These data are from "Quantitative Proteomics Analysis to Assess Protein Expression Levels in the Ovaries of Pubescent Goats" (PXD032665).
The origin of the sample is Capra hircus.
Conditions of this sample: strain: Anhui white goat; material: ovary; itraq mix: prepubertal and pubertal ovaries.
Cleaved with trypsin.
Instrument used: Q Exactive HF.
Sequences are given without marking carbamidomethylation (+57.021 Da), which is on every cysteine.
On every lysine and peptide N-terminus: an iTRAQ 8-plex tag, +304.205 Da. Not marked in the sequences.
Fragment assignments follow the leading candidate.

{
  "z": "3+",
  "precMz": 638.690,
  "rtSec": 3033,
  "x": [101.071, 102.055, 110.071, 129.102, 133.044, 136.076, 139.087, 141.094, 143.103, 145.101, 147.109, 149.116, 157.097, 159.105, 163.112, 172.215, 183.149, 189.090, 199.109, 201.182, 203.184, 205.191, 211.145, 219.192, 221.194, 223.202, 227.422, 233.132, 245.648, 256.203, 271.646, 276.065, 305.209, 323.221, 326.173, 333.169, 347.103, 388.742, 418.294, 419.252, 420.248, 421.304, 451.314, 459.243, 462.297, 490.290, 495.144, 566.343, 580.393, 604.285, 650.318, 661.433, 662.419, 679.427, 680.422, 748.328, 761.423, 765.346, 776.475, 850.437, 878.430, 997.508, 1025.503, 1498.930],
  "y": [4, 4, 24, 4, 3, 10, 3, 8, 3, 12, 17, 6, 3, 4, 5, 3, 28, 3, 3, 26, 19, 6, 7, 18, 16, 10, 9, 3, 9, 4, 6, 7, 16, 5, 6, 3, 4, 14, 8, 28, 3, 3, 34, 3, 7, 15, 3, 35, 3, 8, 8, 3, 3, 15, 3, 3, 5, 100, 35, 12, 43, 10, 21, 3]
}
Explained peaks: 133.044: imm C(cam); 183.149: internal-IP-CO; 211.145: internal-IP; 276.065: internal-CD; 305.209: whole tag; 347.103: internal-ACD; 388.742: y4 2+; 419.252: b1; 451.314: y1; 462.297: a2; 490.290: b2; 566.343: y2; 650.318: b3; 679.427: y3; 748.328: b4-NH3; 765.346: b4; 776.475: y4; 850.437: a5; 878.430: b5; 997.508: a6; 1025.503: b6
Sequence: NACDLFIPLDK
Certainty: 0.99
Also possible: none in contention
Modifications: only the fixed ones; Elemental formula: C72[13C]14H140N20[15N]2O24S; Cleavages seen: 10 of 10; Order not shown by the fragments: none